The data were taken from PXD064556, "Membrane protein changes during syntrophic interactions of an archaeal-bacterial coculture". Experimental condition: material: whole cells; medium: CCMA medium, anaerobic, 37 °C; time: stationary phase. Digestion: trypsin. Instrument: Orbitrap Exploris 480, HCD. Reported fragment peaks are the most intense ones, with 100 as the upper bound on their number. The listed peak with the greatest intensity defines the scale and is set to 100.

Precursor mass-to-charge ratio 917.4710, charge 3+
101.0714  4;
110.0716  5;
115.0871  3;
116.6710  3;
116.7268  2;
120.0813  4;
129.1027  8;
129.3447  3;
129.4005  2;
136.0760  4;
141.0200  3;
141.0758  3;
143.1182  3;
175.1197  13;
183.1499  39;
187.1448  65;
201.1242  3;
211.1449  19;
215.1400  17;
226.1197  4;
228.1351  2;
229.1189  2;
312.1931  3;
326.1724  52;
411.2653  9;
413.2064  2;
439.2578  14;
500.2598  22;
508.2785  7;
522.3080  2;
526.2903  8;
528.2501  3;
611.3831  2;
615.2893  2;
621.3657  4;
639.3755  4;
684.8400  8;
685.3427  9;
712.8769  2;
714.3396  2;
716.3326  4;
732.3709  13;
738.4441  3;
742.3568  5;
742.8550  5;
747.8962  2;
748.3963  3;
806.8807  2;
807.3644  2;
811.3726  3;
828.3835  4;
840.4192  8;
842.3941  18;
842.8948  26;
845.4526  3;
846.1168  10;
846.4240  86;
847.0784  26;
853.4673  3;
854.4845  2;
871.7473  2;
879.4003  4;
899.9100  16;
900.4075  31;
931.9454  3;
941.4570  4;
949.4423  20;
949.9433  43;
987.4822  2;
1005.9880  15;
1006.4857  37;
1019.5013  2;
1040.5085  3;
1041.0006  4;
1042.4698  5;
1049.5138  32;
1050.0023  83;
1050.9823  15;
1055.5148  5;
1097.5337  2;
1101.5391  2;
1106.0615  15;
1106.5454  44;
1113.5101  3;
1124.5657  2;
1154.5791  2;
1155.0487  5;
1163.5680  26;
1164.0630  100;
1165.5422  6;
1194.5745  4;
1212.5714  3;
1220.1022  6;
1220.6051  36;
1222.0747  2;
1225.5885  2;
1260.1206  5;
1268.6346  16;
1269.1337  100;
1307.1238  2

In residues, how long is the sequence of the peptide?
Its length is 24 residues.

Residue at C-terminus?
The residue is arginine (R).

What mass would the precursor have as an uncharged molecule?
The calculation (m/z − 1.00728) × 3 returns 2749.391 Da.

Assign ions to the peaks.
y1 +R = 175.12, y4 +STH = 500.26, y5 +D = 615.29, y6 +T = 716.33, y7 +Y = 879.40, y8 +Y = 1042.47, y9 +A = 1113.51, y10 +V = 1212.57, y11^2 +R = 684.84, y12^2 +D = 742.36, y13^2 +E = 806.88, y14^2 +A = 842.39, y15^2 +D = 899.91, y16^2 +V = 949.44, y17^2 +L = 1005.99, y18^2 +S = 1049.51, y20^2 +DL = 1163.57, y22^2 +PL = 1268.63, b2 +TL = 215.14, b3 +P = 312.19, b22^2 = 1220.10, y10-18 = 1194.57, y18-18^2 = 1040.51, y18-17^2 = 1041.00, y19-17^2 = 1097.53, y20-17^2 = 1155.05, y22-17^2 = 1260.12, a2 = 187.14, int PLD = 326.17, int LPLD = 439.26, int PLDLS = 526.29, int PLDLSL = 639.38, imm. H = 110.07, imm. Y = 136.08, y11^2+i = 685.34, y12^2+i = 742.86, y14^2+i = 842.89, y15^2+i = 900.41, y16^2+i = 949.94

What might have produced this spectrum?
TLPLDLSLVDAEDRVAYYTDSTHR
ID confidence: 0.90

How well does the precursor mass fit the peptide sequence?
Compared with the calculated m/z (917.4592), the error amounts to +12.8 ppm.